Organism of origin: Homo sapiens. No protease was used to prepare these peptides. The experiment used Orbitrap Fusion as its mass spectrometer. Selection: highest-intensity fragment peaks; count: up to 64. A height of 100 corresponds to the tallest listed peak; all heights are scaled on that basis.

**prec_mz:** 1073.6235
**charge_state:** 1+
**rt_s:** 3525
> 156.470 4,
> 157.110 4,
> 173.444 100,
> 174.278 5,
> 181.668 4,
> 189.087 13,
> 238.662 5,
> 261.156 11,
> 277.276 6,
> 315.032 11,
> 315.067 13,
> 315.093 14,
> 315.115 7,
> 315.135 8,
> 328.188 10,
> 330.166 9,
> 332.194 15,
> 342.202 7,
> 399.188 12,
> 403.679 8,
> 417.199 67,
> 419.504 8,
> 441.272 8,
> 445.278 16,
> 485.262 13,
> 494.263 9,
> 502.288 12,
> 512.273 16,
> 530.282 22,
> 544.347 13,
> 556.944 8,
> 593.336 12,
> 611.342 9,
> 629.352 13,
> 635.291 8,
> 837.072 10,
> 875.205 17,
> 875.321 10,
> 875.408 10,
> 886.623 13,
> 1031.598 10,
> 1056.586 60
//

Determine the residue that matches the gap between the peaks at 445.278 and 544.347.
The step is 99.069; valine (V) has residue mass 99.068 and matches it.

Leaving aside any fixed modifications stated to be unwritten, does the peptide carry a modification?
Negative.

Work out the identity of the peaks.
261.156  y2 +NK
332.194  y3 +A
445.278  y4 +L
544.347  y5 +V
189.087  b2 +ST
417.199  b4 +LD
530.282  b5 +I
629.352  b6 +V
512.273  b5-H2O
611.342  b6-H2O
502.288  a5
1056.586  parent-NH3
328.188  int. DIV
330.166  int. TLD
342.202  int. LDI
441.272  int. LDIV

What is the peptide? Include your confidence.
STLDIVLANK - 0.99